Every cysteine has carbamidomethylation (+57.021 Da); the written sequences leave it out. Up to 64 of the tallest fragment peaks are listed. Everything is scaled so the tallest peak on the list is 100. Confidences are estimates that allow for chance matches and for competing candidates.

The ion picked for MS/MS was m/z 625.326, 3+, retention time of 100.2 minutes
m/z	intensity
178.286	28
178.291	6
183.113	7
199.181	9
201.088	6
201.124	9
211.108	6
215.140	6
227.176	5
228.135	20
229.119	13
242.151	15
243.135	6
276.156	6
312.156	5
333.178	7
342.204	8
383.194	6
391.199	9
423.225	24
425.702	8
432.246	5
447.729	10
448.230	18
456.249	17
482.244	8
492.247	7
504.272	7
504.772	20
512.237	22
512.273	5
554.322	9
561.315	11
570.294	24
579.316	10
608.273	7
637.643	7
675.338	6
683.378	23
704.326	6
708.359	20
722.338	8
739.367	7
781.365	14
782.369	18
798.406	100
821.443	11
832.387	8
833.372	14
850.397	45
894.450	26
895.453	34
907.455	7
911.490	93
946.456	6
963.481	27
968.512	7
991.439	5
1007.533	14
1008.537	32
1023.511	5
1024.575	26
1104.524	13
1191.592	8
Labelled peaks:
276.156: y2 +EK
423.225: y3 +F
570.294: y4 +F
683.378: y5 +L
798.406: y6 +D
911.490: y7 +L
456.249: y7++
1024.575: y8 +I
228.135: b2 +LN
391.199: b3 +Y
492.247: b4 +T
722.338: b6 +TE
850.397: b7 +Q
963.481: b8 +I
1191.592: b10 +LD
211.108: b2-NH3
704.326: b6-H2O
832.387: b7-H2O
833.372: b7-NH3
946.456: b8-NH3
199.181: internal IL-CO
201.124: internal LD-CO
227.176: internal IL
229.119: internal LD
242.151: internal QI
342.204: internal ILD
Assignment: LNYTTEQILDLFFEK (confidence 0.99)
Molecular formula: C88H132N18O27
Intensity explained: 55%
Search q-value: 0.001
Protein match: DNA-directed RNA polymerase subunit beta (rpoB, P0A8V4)
Organism: Escherichia coli
Measured neutral mass: 1872.956 Da
Cleavage: one end was not made by the enzyme
Order taken from the database: L1-N2, T5-E6, E14-K15

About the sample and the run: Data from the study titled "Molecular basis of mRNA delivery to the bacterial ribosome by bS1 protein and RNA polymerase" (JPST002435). This sample is of Escherichia coli origin. The study examines how the 30S ribosomal subunit is recruited to mRNAs by ribosomal protein bS1 and RNA polymerase, combining cryo-EM, single-molecule fluorescence and whole-cell cross-linking mass spectrometry. These runs are peptide size-exclusion fractions of one cross-linked E. coli sample enriched by RNA polymerase (RpoB) pull-down, each injected once or twice. Experimental condition: fraction: peptide SEC fraction 9. Digested with trypsin. Fragment spectra were generated by HCD and measured on Orbitrap Fusion Lumos.